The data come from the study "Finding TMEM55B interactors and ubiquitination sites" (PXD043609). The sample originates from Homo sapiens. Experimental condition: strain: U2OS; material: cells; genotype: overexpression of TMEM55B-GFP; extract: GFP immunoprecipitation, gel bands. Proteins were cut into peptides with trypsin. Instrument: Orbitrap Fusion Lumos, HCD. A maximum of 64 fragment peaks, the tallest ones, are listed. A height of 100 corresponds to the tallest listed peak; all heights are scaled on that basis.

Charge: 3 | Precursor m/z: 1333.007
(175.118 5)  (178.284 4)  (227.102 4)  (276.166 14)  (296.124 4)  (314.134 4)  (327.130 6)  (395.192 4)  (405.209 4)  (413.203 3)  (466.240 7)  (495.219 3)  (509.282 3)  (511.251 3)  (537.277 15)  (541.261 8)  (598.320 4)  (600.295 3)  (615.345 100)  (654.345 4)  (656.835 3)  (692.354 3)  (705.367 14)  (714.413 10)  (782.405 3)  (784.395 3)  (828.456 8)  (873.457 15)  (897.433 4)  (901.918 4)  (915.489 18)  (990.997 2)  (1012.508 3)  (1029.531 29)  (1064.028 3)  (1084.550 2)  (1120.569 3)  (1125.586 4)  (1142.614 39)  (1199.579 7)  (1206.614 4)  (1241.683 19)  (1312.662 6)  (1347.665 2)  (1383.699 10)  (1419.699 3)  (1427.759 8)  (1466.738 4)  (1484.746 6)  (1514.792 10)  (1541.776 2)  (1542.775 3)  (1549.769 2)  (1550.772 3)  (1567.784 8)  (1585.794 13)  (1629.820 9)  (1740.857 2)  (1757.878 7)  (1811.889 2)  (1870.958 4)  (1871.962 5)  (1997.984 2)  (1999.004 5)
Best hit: SQIHAPAPAPNDLATTPESVQLQDSWVLNSNVPLETR picked at isotope +1 [65%] or SQIHAPAPAPNDLATTPESVQ[Deamidated]LQDSWVLNSNVPLETR [25%]
Measured neutral mass: 3995.999 Da (M+1 peak)
Ions assigned, assuming the first: y1 175.118, int(PE) 227.102, y2 276.166, int(PES-H2O) 296.124, int(PES) 314.134, int(PND) 327.130, y3 405.209, int(PESV) 413.203, b4 466.240, int(PAPND) 495.219, a5 509.282, int(PNDLA) 511.251, b5 537.277, int(PESVQ) 541.261, y5-NH3 598.320, b12^2 600.295, y5 615.345, int(PESVQL) 654.345, b13^2 656.835, b14^2 692.354, b7 705.367, y6 714.413, y7 828.456, b9 873.457, y8 915.489, y9-NH3 1012.508, y9 1029.531, b11 1084.550, y10-NH3 1125.586, y10 1142.614, b12 1199.579, y11 1241.683, b13 1312.662, b14 1383.699, y12 1427.759, b15-H2O 1466.738, b15 1484.746, y13 1514.792, b16-H2O 1567.784, b16 1585.794, y14 1629.820, y15-NH3 1740.857, y15 1757.878, b18 1811.889, y16 1870.958, y16 M+1 1871.962, b20 1997.984, y17 1999.004